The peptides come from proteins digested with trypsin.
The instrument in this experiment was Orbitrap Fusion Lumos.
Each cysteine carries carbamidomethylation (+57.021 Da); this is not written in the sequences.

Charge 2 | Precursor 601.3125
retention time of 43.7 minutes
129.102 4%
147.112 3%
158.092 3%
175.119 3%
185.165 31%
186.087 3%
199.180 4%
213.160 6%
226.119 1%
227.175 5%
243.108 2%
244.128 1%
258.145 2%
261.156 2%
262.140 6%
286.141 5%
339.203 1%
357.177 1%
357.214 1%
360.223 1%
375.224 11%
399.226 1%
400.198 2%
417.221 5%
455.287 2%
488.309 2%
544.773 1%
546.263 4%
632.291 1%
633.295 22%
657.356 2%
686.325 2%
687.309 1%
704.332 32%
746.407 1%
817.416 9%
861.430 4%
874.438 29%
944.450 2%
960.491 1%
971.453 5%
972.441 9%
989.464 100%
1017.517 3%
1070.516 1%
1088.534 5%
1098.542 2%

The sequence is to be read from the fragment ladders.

At charge 2+, a precursor m/z of 601.3125 gives a neutral mass of 1200.610 Da.

With water plus a proton (19.018) as the starting point, the y ladder from the C-terminus reads:
y1 175.119: +156.101 = R
y3 417.221: +242.102 = maybe N + Q; order not shown
y4 546.263: +129.042 = E
y5 633.295: +87.032 = S
y6 704.332: +71.037 = A
y7 817.416: +113.084 = L/I
y8 874.438: +57.022 = G
y9 989.464: +115.026 = a gap consistent with D
y10 1088.534: +99.070 = V
From the end of the y ladder to the whole peptide (MH+): 113.08 = L/I

Together the steps give LV{115.026}GLASE{242.102}R, with each open stretch written as its mass. L = Leu or Ile.

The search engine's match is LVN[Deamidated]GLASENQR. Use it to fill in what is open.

N[Deamidated] weighs 115.027, for the gap of 115.026.
NQ weighs 242.102, for the gap of 242.102.
Its calculated mass is 1200.610 Da, and the precursor gives 1200.610.

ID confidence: confident
Identified fragments:
158.092 y1-NH3
175.119 y1
185.165 a2
213.160 b2
243.108 int(NQ)
286.141 int(N[Deamidated]GL)
357.177 int(N[Deamidated]GLA)
400.198 y3-NH3
417.221 y3
544.773 y10++
546.263 y4
633.295 y5
686.325 y6-H2O
687.309 y6-NH3
704.332 y6
817.416 y7
874.438 y8
971.453 y9-H2O
972.441 y9-NH3
989.464 y9
1070.516 y10-H2O
1088.534 y10